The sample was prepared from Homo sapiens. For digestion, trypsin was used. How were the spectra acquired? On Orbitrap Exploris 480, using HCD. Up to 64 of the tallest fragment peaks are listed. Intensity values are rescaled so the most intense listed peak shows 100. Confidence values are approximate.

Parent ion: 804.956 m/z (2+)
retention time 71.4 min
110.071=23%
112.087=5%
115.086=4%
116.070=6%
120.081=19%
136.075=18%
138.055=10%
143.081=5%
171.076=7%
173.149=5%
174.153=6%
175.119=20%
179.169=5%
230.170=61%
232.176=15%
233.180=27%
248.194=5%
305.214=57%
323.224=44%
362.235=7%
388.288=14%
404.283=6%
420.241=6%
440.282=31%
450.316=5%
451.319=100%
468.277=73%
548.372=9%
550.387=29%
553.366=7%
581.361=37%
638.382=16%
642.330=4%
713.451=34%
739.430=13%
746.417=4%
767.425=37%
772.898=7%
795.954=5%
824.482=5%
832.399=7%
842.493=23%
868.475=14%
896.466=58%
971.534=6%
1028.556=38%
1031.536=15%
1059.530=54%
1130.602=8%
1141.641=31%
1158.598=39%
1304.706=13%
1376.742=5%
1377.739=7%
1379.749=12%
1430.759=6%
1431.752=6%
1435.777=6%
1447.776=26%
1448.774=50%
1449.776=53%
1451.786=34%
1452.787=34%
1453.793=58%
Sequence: [TMTpro]-YLGEEYVK[TMTpro]
Estimated confidence: 99%
PTMs: a TMTpro tag on the N-terminus and a TMTpro tag on K8 | Elemental formula: C63[13C]14H119N11[15N]4O21 | Backbone bonds with an ion: 7 of 7 | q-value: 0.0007 | From protein: Serotransferrin (TF, P02787) | Order taken from the database: none
What each peak is: 451.32 [y1]; 550.39 [y2]; 713.45 [y3]; 842.49 [y4]; 971.53 [y5]; 1028.56 [y6]; 1141.64 [y7]; 468.28 [b1]; 581.36 [b2]; 638.38 [b3]; 767.43 [b4]; 896.47 [b5]; 1059.53 [b6]; 1158.60 [b7]; 824.48 [y4-H2O]; 440.28 [a1]; 553.37 [a2]; 739.43 [a4]; 868.48 [a5]; 1031.54 [a6]; 1130.60 [a7]; 795.95 [parent-H2O^2]; 136.08 [immonium Y]; 305.21 [tag ion]